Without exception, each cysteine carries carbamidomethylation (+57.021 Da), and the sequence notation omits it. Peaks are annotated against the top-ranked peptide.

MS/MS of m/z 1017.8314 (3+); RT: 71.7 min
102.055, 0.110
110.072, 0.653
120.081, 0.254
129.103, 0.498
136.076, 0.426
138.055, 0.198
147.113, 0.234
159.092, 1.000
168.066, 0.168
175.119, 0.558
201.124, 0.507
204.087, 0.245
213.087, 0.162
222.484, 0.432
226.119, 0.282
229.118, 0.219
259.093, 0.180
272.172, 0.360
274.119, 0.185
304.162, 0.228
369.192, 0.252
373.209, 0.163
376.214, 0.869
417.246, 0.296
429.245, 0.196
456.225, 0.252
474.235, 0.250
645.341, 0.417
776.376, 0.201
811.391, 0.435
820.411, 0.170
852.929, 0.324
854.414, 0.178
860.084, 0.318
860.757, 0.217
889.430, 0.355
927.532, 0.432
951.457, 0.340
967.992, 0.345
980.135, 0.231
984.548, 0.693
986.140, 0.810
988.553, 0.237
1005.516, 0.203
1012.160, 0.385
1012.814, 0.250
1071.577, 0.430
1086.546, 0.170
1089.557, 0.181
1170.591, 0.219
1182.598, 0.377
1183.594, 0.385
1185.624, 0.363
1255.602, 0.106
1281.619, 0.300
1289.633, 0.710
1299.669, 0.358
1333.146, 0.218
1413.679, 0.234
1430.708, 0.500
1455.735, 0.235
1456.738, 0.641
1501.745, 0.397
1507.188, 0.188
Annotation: 175.119 (y1+ +R), 304.162 (y2+ +E), 417.246 (y3+ +I), 927.532 (y8+), 984.548 (y9+ +G), 1071.577 (y10+ +S), 1185.624 (y11+ +N), 1299.669 (y12+ +N), 1430.708 (y13+ +M), 1501.745 (y14+ +A), 1086.546 (y20++), 1183.594 (y22++ +GH), 1289.633 (y24++ +PD), 1333.146 (y25++ +S), 980.135 (y27+++ +SW), 201.124 (b2+ +LS), 474.235 (b4+ +WS), 1255.602 (b11+), 1413.679 (b13+ +SA), 811.391 (b15++ +HA), 369.192 (b3-H2O+), 456.225 (b4-H2O+), 1012.160 (parent-NH3+++), 213.087 (int(PD)), 274.119 (int(SW)), 102.055 (imm E), 110.072 (imm H), 136.076 (imm Y), 159.092 (imm W)
Match: LSWSPDGHYLVSAHAMNNSGPTAQIIER - 99%
Modifications: none | Elemental formula: C133H203N39O42S | Calculated monoisotopic mass: 3050.4669 Da | Mass error: +1.8 ppm | Explained intensity: 50% | Source protein: Protein HIRA (HIRA, P54198) | Protein positions: 228-255 | Neutral mass: 3050.472 Da | Residues the ladder does not order: P5-D6, G7-H8, Y9-V11, S12-A13, P21-I25

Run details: Taxon: Homo sapiens. Sample conditions: material: bladder tissue; method: LC-MS/MS, Q Exactive HF. The digesting enzyme was trypsin. Ions fragmented via HCD.